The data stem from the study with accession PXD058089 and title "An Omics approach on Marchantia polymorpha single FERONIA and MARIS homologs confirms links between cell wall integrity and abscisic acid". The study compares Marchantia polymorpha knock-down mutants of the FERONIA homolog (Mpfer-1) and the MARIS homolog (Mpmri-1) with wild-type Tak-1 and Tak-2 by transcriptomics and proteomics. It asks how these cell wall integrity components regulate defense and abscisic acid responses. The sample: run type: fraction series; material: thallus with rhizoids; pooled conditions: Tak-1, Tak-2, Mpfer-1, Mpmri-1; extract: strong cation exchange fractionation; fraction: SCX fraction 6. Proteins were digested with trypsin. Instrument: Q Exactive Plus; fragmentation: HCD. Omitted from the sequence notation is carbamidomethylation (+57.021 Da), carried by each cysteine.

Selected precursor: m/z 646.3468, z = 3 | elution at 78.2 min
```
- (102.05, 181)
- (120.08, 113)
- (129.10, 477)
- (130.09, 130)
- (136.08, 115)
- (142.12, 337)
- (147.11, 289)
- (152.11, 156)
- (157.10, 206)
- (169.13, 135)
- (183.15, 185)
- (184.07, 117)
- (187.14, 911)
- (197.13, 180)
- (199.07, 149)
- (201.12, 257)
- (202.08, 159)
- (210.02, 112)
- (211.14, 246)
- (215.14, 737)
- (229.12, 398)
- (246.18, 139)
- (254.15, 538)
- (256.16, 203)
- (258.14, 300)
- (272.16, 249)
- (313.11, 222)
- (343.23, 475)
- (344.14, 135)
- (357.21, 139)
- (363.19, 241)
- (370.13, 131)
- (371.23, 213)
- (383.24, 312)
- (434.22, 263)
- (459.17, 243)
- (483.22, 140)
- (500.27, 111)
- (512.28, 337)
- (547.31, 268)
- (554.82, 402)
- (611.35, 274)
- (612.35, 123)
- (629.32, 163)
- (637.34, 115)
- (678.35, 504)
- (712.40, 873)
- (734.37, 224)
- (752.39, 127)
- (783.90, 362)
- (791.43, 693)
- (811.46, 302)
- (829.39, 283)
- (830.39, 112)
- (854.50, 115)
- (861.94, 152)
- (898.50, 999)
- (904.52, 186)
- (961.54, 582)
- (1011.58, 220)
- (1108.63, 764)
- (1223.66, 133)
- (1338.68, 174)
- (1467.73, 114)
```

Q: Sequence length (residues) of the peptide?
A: 18 residues.

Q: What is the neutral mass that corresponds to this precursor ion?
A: Multiplying (m/z − 1.00728) by 3 gives a neutral mass of 1936.019 Da.

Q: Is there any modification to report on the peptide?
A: Modifications to report: none.

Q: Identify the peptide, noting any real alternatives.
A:
1. LTGVVEDDPLSVTVEHVK	0.99

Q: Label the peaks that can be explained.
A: 102.05 imm. E; 129.10 y(1)-H2O; 130.09 y(1)-NH3; 147.11 y(1); 157.10 int(GV); 183.15 int(PL-CO); 187.14 a(2); 197.13 b(2)-H2O; 201.12 int(LS); 211.14 int(PL); 215.14 b(2); 229.12 int(VE); 246.18 y(2); 254.15 b(3)-H2O; 256.16 int(GVV); 258.14 int(TGV); 272.16 b(3); 343.23 a(4); 344.14 int(VED); 357.21 int(TGVV); 371.23 b(4); 383.24 y(3); 459.17 int(VEDD); 512.28 y(4); 554.82 y(10)²⁺; 611.35 y(5); 712.40 y(6); 734.37 y(13)²⁺; 783.90 y(14)²⁺; 811.46 y(7); 829.39 b(8); 861.94 y(16)²⁺; 898.50 y(8); 1011.58 y(9); 1108.63 y(10); 1223.66 y(11); 1338.68 y(12); 1467.73 y(13)
Probably mixed in: GGSEGLLMLATDK, 2+, precursor 646.33. Ions: 202.08 b(3); 363.19 y(3); 434.22 y(4); 547.31 y(5); 678.35 y(6); 791.43 y(7); 904.52 y(8); 961.54 y(9)